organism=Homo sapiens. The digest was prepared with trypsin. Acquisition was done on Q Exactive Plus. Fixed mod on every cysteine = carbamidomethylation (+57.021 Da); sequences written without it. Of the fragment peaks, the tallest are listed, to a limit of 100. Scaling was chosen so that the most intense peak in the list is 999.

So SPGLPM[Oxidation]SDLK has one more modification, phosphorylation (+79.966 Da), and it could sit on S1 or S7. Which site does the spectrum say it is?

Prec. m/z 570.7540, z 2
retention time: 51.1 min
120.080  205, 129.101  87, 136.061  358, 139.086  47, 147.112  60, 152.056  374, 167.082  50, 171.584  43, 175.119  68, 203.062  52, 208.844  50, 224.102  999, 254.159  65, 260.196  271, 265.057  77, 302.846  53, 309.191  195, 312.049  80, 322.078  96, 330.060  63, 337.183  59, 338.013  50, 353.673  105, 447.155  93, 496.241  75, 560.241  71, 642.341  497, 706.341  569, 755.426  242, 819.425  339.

The site is S1, that is, S[Phospho]PGLPM[Oxidation]SDLK. Putting the modification on S1 matches y6^2 at 353.673, y6 at 706.341 and y7 at 819.425; putting it on S7 does not.

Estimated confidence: 99%
Fragment annotation: 147.112 [y1 +K], 260.196 [y2 +L], 706.341 [y6], 353.673 [y6^2], 819.425 [y7 +L], 265.057 [b2 +S[Phospho]P], 322.078 [b3 +G], 129.101 [y1-H2O], 642.341 [y6-CH4SO], 755.426 [y7-CH4SO], 167.082 [b2-H3PO4], 224.102 [b3-H3PO4], 337.183 [b4-H3PO4], 447.155 [internal-PM[Oxidation]SD]